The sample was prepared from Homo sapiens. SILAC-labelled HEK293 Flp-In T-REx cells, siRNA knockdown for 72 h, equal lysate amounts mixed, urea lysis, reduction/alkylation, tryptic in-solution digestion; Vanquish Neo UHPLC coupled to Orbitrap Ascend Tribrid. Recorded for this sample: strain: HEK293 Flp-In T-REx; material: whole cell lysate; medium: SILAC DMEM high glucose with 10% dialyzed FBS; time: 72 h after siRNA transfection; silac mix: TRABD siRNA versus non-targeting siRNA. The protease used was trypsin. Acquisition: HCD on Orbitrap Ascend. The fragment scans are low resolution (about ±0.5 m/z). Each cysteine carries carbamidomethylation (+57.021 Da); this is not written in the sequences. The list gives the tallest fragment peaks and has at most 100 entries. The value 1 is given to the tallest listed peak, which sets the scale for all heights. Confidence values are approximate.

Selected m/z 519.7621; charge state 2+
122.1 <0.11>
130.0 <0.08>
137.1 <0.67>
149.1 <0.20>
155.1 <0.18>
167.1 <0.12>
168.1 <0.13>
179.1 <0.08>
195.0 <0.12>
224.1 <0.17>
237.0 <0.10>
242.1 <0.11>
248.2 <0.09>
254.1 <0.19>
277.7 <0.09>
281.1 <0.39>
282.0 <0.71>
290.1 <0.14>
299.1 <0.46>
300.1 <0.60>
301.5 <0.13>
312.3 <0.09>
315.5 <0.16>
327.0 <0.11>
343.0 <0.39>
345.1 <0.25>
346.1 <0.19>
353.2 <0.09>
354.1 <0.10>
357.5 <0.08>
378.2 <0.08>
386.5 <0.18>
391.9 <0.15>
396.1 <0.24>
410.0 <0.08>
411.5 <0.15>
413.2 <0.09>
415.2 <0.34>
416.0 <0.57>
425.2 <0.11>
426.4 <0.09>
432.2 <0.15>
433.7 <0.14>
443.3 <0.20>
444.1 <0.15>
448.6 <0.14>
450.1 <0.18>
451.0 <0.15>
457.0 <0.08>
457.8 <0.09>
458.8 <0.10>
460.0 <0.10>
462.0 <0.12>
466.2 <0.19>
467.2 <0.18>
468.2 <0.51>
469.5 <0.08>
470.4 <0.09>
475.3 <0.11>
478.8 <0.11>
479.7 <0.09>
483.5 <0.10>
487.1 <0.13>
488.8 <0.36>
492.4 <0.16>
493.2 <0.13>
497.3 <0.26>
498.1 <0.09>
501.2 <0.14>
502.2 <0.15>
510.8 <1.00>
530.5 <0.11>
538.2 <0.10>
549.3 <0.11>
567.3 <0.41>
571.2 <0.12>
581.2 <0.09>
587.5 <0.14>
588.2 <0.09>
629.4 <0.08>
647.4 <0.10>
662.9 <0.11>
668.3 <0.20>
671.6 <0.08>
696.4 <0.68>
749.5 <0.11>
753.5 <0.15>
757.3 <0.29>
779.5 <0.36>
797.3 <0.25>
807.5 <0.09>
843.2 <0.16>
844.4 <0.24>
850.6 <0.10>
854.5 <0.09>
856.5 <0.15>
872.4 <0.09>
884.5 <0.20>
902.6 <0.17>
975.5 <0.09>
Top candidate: R(+10.01)GEDVETSK(+8.01) (firm)
Molecular formula: C28[13C]12H69N7[15N]6O18
Theoretical neutral mass: 1037.5108 Da
Mass error: -1.1 ppm
Matched intensity: 28%
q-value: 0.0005
From protein: Endothelial differentiation-related factor 1 (EDF1, O60869)
Taxon: Homo sapiens
Measured neutral mass: 1037.510 Da
Order not shown by the fragments: none
Interpreted peaks: 155.1 = y1; 242.1 = y2; 343.0 = y3; 571.2 = y5; 872.4 = y8; 224.1 = b2; 353.2 = b3; 468.2 = b4; 567.3 = b5; 696.4 = b6; 797.3 = b7; 884.5 = b8; 137.1 = y1-18; 549.3 = b5-18; 779.5 = b7-18; 510.8 = precursor-18(2+)